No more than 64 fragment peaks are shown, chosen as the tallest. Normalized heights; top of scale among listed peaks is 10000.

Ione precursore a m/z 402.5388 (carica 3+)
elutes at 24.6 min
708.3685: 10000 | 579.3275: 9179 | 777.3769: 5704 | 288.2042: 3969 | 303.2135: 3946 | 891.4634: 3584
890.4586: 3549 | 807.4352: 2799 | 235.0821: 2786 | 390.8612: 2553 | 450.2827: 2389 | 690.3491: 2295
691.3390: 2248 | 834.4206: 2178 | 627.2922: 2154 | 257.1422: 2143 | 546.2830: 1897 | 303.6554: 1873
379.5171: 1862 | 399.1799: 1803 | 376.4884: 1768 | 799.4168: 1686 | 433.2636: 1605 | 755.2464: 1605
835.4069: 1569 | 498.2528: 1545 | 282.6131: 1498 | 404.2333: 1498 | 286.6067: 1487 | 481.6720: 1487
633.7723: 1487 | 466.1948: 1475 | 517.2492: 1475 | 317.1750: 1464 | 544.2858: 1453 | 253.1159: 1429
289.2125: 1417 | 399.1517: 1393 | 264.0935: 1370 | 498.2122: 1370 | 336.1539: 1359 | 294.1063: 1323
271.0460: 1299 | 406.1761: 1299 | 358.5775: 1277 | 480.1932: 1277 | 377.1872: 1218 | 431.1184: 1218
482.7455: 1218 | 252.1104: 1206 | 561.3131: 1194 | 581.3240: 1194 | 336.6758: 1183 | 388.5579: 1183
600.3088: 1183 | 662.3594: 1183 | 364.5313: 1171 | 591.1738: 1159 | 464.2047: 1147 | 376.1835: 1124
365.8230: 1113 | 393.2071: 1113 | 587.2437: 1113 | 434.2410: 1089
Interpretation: NHFVEEFKR
Conf.: high, 99%
Elemental formula: C55H80N16O15; Calculated monoisotopic mass: 1204.5989 Da; Mass error: -3.6 ppm; From protein: Heat shock 70 kDa protein 1A (HSPA1A, P0DMV8); Residues: 239-247; Protein's organism: Homo sapiens; Peptide ends: one end was not made by the enzyme; Order not fixed by the main ion series: K8-R9
Peak annotations: 303.2135 is y(2) +KR | 450.2827 is y(3) +F | 579.3275 is y(4) +E | 708.3685 is y(5) +E | 807.4352 is y(6) +V | 546.2830 is y(8) 2+ +HF | 252.1104 is b(2) +NH | 399.1799 is b(3) +F | 498.2528 is b(4) +V | 627.2922 is b(5) +E | 433.2636 is y(3)-NH3 | 561.3131 is y(4)-H2O | 690.3491 is y(5)-H2O | 691.3390 is y(5)-NH3 | 235.0821 is b(2)-NH3

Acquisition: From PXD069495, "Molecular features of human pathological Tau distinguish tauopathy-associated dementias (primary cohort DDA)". In terms of species, the sample is from Homo sapiens. Enzymatic digestion was performed using trypsin. Instrument = timsTOF Pro.